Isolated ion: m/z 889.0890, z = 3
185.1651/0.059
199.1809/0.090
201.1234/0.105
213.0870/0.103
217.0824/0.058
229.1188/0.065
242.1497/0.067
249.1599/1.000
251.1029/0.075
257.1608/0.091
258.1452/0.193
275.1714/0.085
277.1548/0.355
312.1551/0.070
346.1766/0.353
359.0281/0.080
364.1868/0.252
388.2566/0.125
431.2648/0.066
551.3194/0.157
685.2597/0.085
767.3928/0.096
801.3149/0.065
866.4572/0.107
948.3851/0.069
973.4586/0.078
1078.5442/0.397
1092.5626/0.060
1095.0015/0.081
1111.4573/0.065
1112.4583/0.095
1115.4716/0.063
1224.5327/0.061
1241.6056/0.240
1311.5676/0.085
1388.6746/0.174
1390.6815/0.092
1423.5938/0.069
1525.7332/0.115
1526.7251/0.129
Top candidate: IYSLN[Deamidated]EGYAQHFYPDVSEYLQK
Est. probability: 55%
Alternative assignments: IYSLNEGYAQ[Deamidated]HFYPDVSEYLQK, probability 35%
The peaks do not settle the modification site.
Protein match: Fructose-1,6-bisphosphatase 1 (fbp1b, A0A8C4GRA8)
Marked peaks for the first candidate: internal SL at 201.12; internal PD at 213.09; internal SE at 217.08; internal LN[Deamidated] at 229.12; internal LQ at 242.15; a2 at 249.16; internal YS at 251.10; y2-18 at 257.16; y2-17 at 258.15; y2 at 275.17; b2 at 277.15; internal PDV at 312.16; b3-18 at 346.18; b3 at 364.19; y3 at 388.26; y4 at 551.32; y6 at 767.39; y7 at 866.46; y9 at 1078.54; y18^2 at 1095.00; y10 at 1241.61; y11 at 1388.67; y12 at 1525.73; y12 iso1 at 1526.73

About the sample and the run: Sample source (organism): Dicentrarchus labrax. European seabass juveniles were fed plant-based diets with four dietary methionine levels (0.77%, 1%, 1.36% and 1.66% w/w; 1% is the reference diet) for 85 days in triplicate tanks. Liver proteomes of three fish per tank (nine per diet) were compared by label-free shotgun proteomics to assess the hepatic response to methionine supplementation. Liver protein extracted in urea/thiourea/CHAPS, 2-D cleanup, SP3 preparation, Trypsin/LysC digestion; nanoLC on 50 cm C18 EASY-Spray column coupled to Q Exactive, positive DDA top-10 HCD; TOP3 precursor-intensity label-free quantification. Sample conditions: material: liver; time: 85 days of feeding. Digested with trypsin. For these measurements the instrument was Q Exactive.